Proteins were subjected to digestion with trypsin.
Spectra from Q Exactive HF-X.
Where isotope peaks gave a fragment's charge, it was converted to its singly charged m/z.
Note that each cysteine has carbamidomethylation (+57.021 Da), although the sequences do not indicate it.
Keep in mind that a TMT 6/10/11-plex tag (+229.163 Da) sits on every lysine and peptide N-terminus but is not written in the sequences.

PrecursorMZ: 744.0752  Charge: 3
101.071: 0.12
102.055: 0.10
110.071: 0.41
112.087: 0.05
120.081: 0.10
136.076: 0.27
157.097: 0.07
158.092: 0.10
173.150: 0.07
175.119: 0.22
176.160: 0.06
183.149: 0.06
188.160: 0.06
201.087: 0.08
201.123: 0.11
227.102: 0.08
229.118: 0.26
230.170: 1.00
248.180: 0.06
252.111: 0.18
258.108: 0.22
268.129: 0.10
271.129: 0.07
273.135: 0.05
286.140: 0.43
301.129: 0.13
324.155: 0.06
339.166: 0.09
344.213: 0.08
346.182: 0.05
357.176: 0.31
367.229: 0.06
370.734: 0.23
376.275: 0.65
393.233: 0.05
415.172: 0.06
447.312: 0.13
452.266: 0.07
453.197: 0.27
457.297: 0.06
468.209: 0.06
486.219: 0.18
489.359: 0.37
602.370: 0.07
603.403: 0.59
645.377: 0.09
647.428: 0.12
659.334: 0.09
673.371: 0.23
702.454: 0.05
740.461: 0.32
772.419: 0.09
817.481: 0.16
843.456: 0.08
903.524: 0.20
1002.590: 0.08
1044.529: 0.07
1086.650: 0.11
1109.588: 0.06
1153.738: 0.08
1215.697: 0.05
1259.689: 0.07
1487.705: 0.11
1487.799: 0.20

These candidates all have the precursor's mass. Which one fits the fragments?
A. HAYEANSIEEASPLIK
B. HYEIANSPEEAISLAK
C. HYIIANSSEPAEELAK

Option B: HYEIANSPEEAISLAK. The matched b and y ions number 3 for A, 8 for B and 3 for C.

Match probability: 0.99
Ions assigned:
immonium E: 102.055
immonium H: 110.071
immonium Y: 136.076
cleaved tag: 230.170
b1: 367.229
y1: 376.275
y2: 447.312
y4: 647.428
b3: 659.334
b4: 772.419
b5: 843.456
b7: 1044.529